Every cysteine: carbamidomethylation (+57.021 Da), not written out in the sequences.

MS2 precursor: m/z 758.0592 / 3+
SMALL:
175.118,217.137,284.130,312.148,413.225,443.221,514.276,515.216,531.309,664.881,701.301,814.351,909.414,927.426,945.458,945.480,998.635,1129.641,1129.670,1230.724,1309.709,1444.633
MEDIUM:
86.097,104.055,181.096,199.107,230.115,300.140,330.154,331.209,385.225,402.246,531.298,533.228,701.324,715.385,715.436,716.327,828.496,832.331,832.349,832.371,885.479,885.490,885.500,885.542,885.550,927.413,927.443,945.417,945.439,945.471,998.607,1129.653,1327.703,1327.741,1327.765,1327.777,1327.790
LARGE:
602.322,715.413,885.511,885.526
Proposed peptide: TQTSDPAMLPTMIGLLAEAGVR (firm)
Formula: C97H166N26O32S2
Monoisotopic mass: 2271.1603 Da
Matched intensity: 51%
Bonds covered: 15 of 21
Neutral mass: 2271.156 Da
Order not fixed by the main ion series: T1-Q2, T3-D5, P6-A7, P10-T11, G20-V21
Peak assignments:
mz,ion
175.12,y1+
331.21,y3+
402.25,y4+
531.30,y5+
602.32,y6+
715.41,y7+
828.50,y8+
885.51,y9+
998.61,y10+
1129.64,y11+
1327.74,y13+
230.12,b2+
533.23,b5+
701.30,b7+
832.35,b8+
945.44,b9+
385.23,y4-NH3+
1309.71,y13-H2O+
515.22,b5-H2O+
814.35,b8-H2O+
927.43,b9-H2O+
181.10,internal-PT-H2O
199.11,internal-PT
300.14,internal-PAM
413.23,internal-PAML
86.10,imm. L/I
104.06,imm. M

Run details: The biological source of the sample is Homo sapiens. Recorded for this sample: material: induced pluripotent stem cells; strain: 32R1-P32. Protease used: trypsin. For these measurements the instrument was TripleTOF 5600.